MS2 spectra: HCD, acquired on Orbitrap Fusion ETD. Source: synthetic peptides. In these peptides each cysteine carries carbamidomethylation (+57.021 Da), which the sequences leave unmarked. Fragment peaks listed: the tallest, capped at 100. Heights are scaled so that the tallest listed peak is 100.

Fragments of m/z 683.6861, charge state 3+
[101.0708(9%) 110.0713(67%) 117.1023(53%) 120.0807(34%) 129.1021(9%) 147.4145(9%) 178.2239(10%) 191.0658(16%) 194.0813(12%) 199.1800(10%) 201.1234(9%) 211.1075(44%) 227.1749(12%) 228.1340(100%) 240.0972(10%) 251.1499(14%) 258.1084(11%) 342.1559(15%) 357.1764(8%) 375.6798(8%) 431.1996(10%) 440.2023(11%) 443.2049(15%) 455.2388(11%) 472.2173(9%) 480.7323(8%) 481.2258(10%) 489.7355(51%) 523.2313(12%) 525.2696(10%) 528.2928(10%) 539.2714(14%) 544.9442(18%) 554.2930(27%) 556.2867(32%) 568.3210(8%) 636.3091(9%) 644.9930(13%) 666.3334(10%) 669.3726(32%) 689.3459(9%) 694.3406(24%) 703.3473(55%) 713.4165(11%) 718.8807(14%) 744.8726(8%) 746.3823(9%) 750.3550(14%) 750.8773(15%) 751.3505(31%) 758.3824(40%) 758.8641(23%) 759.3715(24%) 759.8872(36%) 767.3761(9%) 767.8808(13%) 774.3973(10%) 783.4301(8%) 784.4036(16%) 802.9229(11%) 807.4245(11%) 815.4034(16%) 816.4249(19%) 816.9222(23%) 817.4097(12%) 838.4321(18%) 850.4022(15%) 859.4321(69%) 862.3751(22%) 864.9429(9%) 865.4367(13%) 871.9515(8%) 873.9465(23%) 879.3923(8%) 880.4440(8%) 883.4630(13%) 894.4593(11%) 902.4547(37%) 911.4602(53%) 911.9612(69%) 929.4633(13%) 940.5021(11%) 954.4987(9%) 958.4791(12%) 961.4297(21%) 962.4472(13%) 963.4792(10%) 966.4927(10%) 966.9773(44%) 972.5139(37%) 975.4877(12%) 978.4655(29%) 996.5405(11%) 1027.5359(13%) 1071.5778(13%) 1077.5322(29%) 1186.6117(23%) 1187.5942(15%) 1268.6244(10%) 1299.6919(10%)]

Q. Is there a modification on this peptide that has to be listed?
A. The answer is no.

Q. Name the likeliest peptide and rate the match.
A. {"VQEQQHLDVLTGFHLLDG": "firm"}

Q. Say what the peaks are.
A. 191.0658 [y2], 554.2930 [y5], 758.3824 [y7], 859.4321 [y8], 972.5139 [y9], 1071.5778 [y10], 1186.6117 [y11], 1299.6919 [y12], 718.8807 [y13 2+], 911.4602 [y16 2+], 975.4877 [y17 2+], 228.1340 [b2], 357.1764 [b3], 750.3550 [b6], 375.6798 [b6 2+], 978.4655 [b8], 489.7355 [b8 2+], 1077.5322 [b9], 539.2714 [b9 2+], 954.4987 [y9-H2O], 774.3973 [y14-NH3 2+], 838.4321 [y15-NH3 2+], 902.4547 [y16-H2O 2+], 966.4927 [y17-H2O 2+], 966.9773 [y17-NH3 2+], 211.1075 [b2-NH3], 961.4297 [b8-NH3], 480.7323 [b8-H2O 2+], 481.2258 [b8-NH3 2+], 666.3334 [b12-NH3 2+], 864.9429 [b15-NH3 2+], 199.1800 [LL-CO internal], 227.1749 [LL internal], 240.0972 [QE-H2O internal], 251.1499 [HL internal], 258.1084 [QE internal], 342.1559 [GFH internal], 443.2049 [TGFH internal], 455.2388 [GFHL internal], 523.2313 [EQQH internal], 101.0708 [immonium Q], 110.0713 [immonium H], 120.0807 [immonium F], 865.4367 [b15-NH3 2+ iso1], 911.9612 [y16 2+ iso1], 962.4472 [b8-NH3 iso1]